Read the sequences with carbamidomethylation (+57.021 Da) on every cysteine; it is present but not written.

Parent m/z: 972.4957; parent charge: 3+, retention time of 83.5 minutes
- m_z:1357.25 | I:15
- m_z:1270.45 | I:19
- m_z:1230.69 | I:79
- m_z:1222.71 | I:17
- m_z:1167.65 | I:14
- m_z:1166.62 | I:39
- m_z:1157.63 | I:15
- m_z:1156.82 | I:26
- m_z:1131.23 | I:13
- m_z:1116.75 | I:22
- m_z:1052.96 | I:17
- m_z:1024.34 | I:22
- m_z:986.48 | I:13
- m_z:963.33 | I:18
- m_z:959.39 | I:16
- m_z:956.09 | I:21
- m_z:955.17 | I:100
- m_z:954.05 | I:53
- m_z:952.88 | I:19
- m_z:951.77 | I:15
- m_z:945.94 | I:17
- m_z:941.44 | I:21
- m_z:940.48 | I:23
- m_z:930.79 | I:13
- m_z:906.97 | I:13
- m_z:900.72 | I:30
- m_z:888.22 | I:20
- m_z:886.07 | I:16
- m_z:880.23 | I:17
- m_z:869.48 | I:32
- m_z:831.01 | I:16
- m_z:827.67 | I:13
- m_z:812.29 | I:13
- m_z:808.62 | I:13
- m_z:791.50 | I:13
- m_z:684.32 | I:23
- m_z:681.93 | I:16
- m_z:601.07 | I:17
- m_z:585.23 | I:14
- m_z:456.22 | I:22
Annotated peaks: {"y4": 456.22, "y5": 585.23, "y6": 684.32, "y7": 812.29, "y8": 869.48, "y9": 940.48, "b17++": 831.01, "b19++": 930.79, "b21++": 1024.34, "b22++": 1052.96, "b23++": 1116.75, "b25++": 1230.69}
Possible identities:
* DLDAVDGGAHLDSPLALVTDAGQVEPLAR [90%]
PTMs: none
Precursor error: -0.7 ppm
Bonds covered: 8 of 28
Residues the ladder does not order: D1-L17, V18-T19, P26-R29

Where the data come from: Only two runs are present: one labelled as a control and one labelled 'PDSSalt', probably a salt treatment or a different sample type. enzyme=trypsin. Fragmented using CID. Fragment tolerance: 0.5 m/z.